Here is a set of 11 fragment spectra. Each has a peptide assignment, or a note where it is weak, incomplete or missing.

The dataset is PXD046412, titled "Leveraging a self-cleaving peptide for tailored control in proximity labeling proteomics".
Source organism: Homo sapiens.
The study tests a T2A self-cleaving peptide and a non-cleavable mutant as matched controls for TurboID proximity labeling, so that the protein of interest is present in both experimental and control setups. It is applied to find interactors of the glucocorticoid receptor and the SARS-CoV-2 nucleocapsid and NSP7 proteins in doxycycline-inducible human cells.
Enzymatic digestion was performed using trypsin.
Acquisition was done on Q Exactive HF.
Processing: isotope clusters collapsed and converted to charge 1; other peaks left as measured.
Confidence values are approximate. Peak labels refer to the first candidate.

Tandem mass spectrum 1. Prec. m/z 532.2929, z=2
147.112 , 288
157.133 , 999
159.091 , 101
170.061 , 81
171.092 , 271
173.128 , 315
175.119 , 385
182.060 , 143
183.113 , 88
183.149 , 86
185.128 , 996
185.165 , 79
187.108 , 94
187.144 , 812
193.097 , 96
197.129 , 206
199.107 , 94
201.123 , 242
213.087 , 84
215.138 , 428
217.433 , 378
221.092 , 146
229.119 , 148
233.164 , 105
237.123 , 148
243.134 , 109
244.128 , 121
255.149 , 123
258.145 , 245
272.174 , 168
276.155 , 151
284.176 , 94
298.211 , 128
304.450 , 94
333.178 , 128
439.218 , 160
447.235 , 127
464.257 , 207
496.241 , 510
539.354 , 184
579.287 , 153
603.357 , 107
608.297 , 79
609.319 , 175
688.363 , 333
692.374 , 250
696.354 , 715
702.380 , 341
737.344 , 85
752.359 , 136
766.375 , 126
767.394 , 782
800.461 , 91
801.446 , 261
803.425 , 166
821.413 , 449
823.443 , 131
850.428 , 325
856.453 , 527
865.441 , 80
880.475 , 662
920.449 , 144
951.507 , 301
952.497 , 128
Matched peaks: {"y1 +K": 147.112, "y4 +AVM[Oxidation]": 464.257, "y5 +D": 579.287, "y6 +L": 692.374, "b2 +VS": 187.108, "b3 +G": 244.128, "y4-NH3": 447.235, "y7-NH3": 803.425}
Hits: {"VSGKLDAVM[Oxidation]K": "tentative, 45%", "FLAAASGLGEK": "speculative, 10%"}
More than one peptide fits the precursor and some of the fragments.
Neutral mass: 1062.571 Da

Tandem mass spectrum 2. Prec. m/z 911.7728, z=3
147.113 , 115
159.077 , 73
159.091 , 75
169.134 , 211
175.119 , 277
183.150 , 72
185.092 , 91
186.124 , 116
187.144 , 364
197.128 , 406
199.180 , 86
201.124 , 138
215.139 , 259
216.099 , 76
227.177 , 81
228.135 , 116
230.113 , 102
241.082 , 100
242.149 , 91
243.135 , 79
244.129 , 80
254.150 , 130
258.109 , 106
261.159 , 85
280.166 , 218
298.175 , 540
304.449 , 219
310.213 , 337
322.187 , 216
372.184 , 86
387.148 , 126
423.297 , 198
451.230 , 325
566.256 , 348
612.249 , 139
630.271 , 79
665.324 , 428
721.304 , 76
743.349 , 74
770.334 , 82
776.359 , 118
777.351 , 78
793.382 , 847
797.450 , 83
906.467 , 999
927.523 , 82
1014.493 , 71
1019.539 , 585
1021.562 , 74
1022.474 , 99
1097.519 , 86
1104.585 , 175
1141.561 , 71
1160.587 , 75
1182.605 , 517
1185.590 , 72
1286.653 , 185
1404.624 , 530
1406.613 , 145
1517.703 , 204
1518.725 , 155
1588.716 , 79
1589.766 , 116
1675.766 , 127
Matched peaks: {"y1 +R": 175.119, "y2 +F": 322.187, "y3 +E": 451.230, "y4 +D": 566.256, "y5 +V": 665.324, "y6 +Q": 793.382, "y7 +L": 906.467, "y9 +YL": 1182.605, "y10 +C[+119.0041]": 1404.624, "y11 +L": 1517.703, "y13 +SA": 1675.766, "b2 +LT": 215.139, "y6-NH3": 776.359, "b2-H2O": 197.128, "b3-H2O": 298.175, "a2": 187.144, "int. SA": 159.077, "int. LL-CO": 199.180, "int. LS": 201.124, "int. LL": 227.177, "int. VQ": 228.135, "int. QE-CO": 230.113, "int. LQ": 242.149, "int. SGV": 244.129, "int. QE": 258.109, "int. QEE": 387.148, "int. LC[+119.0041]YL": 612.249}
Hits: {"LTTLSGVQEESALC[+119.0041]YLLQVDEFR": "tentative, 40%"}
Neutral mass: 2732.297 Da

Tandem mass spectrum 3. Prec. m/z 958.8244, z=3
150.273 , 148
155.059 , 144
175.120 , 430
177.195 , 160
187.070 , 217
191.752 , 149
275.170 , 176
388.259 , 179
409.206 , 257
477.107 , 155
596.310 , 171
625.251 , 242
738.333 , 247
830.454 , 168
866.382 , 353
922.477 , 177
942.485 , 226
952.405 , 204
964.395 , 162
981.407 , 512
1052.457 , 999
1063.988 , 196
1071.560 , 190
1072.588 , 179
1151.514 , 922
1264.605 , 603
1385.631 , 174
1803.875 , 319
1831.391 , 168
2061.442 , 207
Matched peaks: {"y1 +R": 175.120, "y4 +C[+119.0041]LD": 625.251, "y5 +L": 738.333, "y6 +Q": 866.382, "y7 +D": 981.407, "y8 +A": 1052.457, "y9 +V": 1151.514, "y10 +L": 1264.605, "y15": 1803.875, "b2 +GE": 187.070, "b12": 1071.560, "y7-NH3": 964.395, "b7-H2O": 596.310}
Hits: {"GEGTGVLGSLSLPLSELLVADQLC[+119.0041]LDR": "tentative, 40%"}
Neutral mass: 2873.451 Da

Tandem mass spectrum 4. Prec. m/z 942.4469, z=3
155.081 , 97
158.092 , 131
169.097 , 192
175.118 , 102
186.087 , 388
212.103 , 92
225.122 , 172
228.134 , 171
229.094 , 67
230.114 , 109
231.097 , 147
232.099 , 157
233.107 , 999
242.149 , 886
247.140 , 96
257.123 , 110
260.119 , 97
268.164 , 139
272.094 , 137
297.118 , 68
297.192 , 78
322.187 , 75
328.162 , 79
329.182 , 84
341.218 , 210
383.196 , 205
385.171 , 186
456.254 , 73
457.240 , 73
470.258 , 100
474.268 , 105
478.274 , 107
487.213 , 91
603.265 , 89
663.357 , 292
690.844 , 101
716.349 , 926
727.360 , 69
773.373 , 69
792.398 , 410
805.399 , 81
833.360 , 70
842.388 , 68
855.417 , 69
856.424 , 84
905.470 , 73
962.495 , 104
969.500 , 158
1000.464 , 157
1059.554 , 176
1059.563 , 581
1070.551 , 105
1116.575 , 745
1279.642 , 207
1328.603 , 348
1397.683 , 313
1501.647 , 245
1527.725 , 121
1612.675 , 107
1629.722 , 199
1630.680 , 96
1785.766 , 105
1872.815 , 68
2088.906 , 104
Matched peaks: {"y1 +R": 175.118, "y2 +F": 322.187, "y4 +GV": 478.274, "y6 +GQ": 663.357, "y7 +E": 792.398, "y8 +I": 905.470, "y9 +G": 962.495, "y10 +P": 1059.554, "y11 +G": 1116.575, "y12 +Y": 1279.642, "y13 +C[+119.0041]": 1501.647, "y14 +Q": 1629.722, "y17 +SGV": 1872.815, "y19 +DT": 2088.906, "b2 +LQ": 242.149, "b3 +V": 341.218, "b4 +E": 470.258, "y1-NH3": 158.092, "y14-NH3": 1612.675, "b2-NH3": 225.122, "int. GPG": 212.103, "int. PAV": 268.164}
Hits: {"LQVEPAVDTSGVQC[+119.0041]YGPGIEGQGVFR": "tentative, 40%"}
Neutral mass: 2824.319 Da

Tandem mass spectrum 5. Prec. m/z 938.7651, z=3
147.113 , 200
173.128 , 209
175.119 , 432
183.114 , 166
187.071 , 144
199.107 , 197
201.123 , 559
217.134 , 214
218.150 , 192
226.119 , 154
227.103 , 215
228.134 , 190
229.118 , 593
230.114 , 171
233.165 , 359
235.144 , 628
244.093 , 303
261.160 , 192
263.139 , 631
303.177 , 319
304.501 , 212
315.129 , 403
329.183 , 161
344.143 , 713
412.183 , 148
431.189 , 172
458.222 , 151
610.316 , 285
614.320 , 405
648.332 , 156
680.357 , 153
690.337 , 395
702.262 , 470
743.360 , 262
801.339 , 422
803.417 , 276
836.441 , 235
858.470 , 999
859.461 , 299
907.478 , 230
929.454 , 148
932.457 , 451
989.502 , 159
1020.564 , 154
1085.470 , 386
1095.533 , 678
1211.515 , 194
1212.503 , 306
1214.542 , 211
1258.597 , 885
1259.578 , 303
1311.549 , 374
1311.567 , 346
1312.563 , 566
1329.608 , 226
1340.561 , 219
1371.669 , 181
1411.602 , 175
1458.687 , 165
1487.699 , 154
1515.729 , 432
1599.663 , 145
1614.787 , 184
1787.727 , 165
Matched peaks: {"y1 +R": 175.119, "y6": 648.332, "y8 +PI": 858.470, "y9 +M": 989.502, "y10 +C[+119.0041]": 1211.515, "y11 +E": 1340.561, "y12 +A": 1411.602, "y14 +ST": 1599.663, "y16 +ST": 1787.727, "b2 +VE": 229.118, "b3 +D": 344.143, "a2": 201.123}
Hits: {"VEDLSDAAIISTSTAEC[+119.0041]MPISASIDR": "tentative, 40%"}
Neutral mass: 2813.273 Da

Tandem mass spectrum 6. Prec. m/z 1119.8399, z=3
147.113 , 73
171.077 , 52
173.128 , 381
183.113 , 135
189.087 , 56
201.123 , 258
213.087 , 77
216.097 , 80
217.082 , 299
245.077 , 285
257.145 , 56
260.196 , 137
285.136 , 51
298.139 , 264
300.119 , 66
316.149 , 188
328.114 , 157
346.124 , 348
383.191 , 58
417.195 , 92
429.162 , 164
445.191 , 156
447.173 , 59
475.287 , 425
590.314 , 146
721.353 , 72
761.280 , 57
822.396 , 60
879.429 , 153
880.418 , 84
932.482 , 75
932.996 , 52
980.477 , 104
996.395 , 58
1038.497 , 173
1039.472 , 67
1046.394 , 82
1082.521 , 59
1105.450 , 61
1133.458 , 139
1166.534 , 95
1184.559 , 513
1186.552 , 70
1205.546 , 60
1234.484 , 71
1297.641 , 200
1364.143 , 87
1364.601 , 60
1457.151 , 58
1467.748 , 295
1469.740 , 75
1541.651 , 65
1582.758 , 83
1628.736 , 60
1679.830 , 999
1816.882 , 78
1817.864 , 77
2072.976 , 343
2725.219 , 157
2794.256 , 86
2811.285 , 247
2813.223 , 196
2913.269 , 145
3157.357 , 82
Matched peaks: {"y1 +K": 147.113, "y2 +I": 260.196, "y4 +SQ": 475.287, "y5 +D": 590.314, "y6 +M": 721.353, "y7 +T": 822.396, "y8 +G": 879.429, "y9 +T": 980.477, "y11 +FG": 1184.559, "y12 +I": 1297.641, "y14 +GL": 1467.748, "y26": 2725.219, "y28++ +TS": 1457.151, "y30 +DE": 3157.357, "b2 +VT": 201.123, "b3 +D": 316.149, "b4 +E": 445.191, "y11-H2O": 1166.534, "y19-NH3": 2072.976, "y27-H2O": 2794.256, "b2-H2O": 183.113, "b3-H2O": 298.139, "a2": 173.128, "a4": 417.195, "int. TS-H2O": 171.077, "int. TS": 189.087, "int. SQ": 216.097, "int. TD": 217.082, "int. DE": 245.077, "int. TDE-H2O": 328.114, "int. TDE": 346.124, "int. TDET": 447.173}
Hits: {"VTDETSGCSLTCAQFH[Oxidation]PD[Dehydrated]GLIFGTGTMDSQIK": "speculative, 30%", "VTDETSGCSLTCAQFHP[Oxidation]D[Dehydrated]GLIFGTGTMDSQIK": "speculative, 10%"}
The site of the modification is ambiguous.
Neutral mass: 3356.498 Da

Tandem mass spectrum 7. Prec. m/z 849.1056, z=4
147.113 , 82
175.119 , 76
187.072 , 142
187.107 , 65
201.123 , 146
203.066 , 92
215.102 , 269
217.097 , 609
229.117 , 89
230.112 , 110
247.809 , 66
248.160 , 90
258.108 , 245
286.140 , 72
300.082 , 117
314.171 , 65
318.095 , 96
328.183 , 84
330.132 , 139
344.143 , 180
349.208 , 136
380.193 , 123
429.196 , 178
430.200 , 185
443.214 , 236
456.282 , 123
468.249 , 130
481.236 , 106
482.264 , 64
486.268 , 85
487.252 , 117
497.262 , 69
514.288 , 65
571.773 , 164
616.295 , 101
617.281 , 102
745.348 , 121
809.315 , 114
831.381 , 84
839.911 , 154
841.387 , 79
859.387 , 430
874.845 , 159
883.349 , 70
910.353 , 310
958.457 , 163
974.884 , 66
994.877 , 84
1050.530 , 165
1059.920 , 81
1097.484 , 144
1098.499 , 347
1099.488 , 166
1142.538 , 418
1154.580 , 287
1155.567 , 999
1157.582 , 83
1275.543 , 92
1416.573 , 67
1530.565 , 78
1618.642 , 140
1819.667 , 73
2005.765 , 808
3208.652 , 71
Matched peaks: no assignments
Hits: no confident match
Neutral mass: 3392.393 Da

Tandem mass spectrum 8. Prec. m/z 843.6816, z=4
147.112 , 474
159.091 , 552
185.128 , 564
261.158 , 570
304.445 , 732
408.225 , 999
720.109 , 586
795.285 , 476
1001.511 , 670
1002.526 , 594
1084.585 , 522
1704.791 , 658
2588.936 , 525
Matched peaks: {"y18++": 1001.511}
Hits: {"ATGIIEMVMDR[Label:13C(6)]FSIENEGTYTVQIHDGK[Label:13C(6)]AK[Label:13C(6)]": "tentative, 60%", "KPPTFGDASVIALELLNSGYEFDEGSIIFNK": "speculative, 15%"}
More than one peptide fits the precursor and some of the fragments.
Neutral mass: 3370.697 Da

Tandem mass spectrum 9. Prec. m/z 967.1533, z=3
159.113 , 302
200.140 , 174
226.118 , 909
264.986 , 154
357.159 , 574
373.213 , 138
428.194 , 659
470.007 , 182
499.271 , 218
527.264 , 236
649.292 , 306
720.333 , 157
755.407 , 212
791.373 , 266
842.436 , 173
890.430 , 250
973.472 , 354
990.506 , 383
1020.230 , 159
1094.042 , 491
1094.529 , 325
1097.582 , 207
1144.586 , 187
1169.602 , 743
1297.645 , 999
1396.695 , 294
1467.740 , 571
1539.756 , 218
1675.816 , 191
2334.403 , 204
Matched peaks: {"y7": 755.407, "y8 +S": 842.436, "y9 +M": 973.472, "y11 +PV": 1169.602, "y13 +GA": 1297.645, "y15 +AV": 1467.740, "y22++": 1094.042, "y5-H2O": 527.264, "a2": 159.113, "int. GAP": 226.118, "int. PQM": 357.159, "int. PQMA": 428.194, "int. PEGDLH": 649.292}
Hits: {"SVPQMAVPEGDLHAAVGAPVMSPLSPGER": "good, 90%"}
Theoretical neutral mass: 2898.4368 Da
Precursor mass error: +0.4 ppm
Bond coverage: 7 of 28
Protein match: Protein AHNAK2 (AHNAK2, Q8IVF2)
Residues: 4873-4901
Species: Homo sapiens
Neutral mass: 2898.438 Da

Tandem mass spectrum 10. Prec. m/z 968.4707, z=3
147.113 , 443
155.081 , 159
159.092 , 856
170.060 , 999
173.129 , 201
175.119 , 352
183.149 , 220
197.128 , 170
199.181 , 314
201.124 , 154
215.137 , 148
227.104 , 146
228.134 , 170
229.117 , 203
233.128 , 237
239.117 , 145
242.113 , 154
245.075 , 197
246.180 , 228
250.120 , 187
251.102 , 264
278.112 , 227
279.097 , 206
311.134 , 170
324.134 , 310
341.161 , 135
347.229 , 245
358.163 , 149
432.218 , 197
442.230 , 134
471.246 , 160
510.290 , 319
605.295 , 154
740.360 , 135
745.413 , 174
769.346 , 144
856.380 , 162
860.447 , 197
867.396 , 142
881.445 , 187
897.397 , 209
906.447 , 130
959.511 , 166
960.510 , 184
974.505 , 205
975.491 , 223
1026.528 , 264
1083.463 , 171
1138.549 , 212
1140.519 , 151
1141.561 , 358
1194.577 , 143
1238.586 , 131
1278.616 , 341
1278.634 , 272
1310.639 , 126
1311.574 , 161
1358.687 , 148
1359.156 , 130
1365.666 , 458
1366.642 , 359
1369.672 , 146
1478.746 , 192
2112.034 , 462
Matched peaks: no assignments
Hits: no peptide assigned
Neutral mass: 2902.390 Da

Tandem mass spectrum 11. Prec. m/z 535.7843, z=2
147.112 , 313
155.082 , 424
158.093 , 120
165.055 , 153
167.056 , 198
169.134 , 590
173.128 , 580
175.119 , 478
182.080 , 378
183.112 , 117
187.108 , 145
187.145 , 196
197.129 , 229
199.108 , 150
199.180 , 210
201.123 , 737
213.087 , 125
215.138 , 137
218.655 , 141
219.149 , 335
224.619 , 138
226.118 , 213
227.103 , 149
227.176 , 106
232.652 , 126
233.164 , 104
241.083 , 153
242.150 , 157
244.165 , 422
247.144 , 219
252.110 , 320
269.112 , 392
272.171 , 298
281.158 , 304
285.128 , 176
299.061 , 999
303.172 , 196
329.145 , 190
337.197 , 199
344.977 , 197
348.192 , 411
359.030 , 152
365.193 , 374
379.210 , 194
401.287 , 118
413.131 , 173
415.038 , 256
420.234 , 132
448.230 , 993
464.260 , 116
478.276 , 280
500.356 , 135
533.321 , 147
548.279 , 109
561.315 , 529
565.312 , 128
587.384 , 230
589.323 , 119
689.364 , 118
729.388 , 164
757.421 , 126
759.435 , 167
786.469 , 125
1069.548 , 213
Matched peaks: {"y1 +Y": 182.080, "y2 +S": 269.112, "b3 +GAP": 226.118, "b8": 689.364}
Hits: {"GAPVGGHILSY": "tentative, 50%"}
Neutral mass: 1069.554 Da